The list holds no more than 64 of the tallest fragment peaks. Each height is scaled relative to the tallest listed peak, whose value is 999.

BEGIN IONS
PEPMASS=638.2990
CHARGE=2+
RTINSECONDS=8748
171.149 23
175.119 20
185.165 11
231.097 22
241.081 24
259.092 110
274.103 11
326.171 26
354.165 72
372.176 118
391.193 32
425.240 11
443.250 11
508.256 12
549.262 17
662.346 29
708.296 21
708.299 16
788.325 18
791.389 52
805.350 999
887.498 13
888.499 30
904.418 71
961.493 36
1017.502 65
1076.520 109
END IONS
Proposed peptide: EELVPAMDSER
Reliability: 0.99
Close rivals: none found
PTMs: none
Formula: C52H86N14O21S
Calculated monoisotopic mass: 1274.5813 Da
Bonds covered: 6 of 10
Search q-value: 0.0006
Observed mass: 1274.583 Da
Termini: one end was not made by the enzyme
Order not fixed by the main ion series: A6-D8, S9-E10
Fragment annotation: y7 at 805.350 | b3 at 372.176 | b2 at 259.092 | b3-H2O at 354.165 | y8 at 904.418 | y9 at 1017.502 | y3 at 391.193 | b2-H2O at 241.081 | a2 at 231.097 | y1 at 175.119 | y7-NH3 at 788.325 | y6 at 708.299

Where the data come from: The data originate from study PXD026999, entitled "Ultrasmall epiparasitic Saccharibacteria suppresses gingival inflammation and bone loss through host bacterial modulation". Organism(s): Schaalia odontolytica. Conditions of this sample: material: cell wall; medium: brain heart infusion (BHI) broth; time: 24 h growth; extract: mutanolysin-released cell wall proteins. Enzymatic digestion was performed using trypsin. Measured on Orbitrap Fusion.